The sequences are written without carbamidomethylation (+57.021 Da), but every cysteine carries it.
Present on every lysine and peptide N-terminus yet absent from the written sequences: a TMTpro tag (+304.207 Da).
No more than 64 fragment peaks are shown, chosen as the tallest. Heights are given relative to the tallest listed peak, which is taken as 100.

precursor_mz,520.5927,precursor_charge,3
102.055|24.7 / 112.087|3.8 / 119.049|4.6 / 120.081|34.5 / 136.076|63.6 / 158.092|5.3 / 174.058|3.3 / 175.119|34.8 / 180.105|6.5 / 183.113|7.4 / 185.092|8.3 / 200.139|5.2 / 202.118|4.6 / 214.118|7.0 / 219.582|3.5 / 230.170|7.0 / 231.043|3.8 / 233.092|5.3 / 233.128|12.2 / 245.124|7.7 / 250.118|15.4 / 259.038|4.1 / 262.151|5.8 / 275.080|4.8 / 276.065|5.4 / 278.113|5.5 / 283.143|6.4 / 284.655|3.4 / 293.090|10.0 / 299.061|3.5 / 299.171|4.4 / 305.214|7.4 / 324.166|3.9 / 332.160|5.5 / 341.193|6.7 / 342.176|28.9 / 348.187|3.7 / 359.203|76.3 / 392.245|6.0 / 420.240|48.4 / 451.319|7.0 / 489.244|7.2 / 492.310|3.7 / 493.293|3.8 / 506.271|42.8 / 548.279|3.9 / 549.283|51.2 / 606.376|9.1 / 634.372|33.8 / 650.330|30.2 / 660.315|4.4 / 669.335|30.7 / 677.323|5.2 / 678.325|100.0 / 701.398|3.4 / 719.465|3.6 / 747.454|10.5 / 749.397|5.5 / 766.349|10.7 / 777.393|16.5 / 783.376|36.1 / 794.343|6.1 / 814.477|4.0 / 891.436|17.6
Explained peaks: 175.119: y(1), 262.151: y(2), 359.203: y(3), 180.105: y(3)++, 506.271: y(4), 669.335: y(5), 783.376: y(6), 420.240: b(1), 549.283: b(2), 678.325: b(3), 777.393: b(4), 891.436: b(5), 158.092: y(1)-NH3, 245.124: y(2)-NH3, 341.193: y(3)-H2O, 342.176: y(3)-NH3, 489.244: y(4)-NH3, 766.349: y(6)-NH3, 660.315: b(3)-H2O, 392.245: a(1), 650.330: a(3), 749.397: a(4), 185.092: int(PS), 214.118: int(VN), 250.118: int(NY-CO), 278.113: int(NY), 332.160: int(FPS), 102.055: imm. E, 112.087: imm. R-NH3, 120.081: imm. F, 136.076: imm. Y, 305.214: cleaved tag
Sequence: DEEVNYFPSR
Estimated probability: 99%
Modified residues: only the fixed ones
Chemical formula: C63[13C]7H103N15[15N]2O23
Calculated monoisotopic mass: 1558.7588 Da
Precursor error: -1.6 ppm
Matched intensity: 79%
Backbone bonds with an ion: 9 of 9
Observed mass: 1558.756 Da
Residues whose order the peaks leave open: none

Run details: Source species: Arabidopsis thaliana. Conditions of this sample: material: seedlings; medium: MS solid medium. The protease used was trypsin. MS2 spectra: HCD, acquired on Q Exactive HF.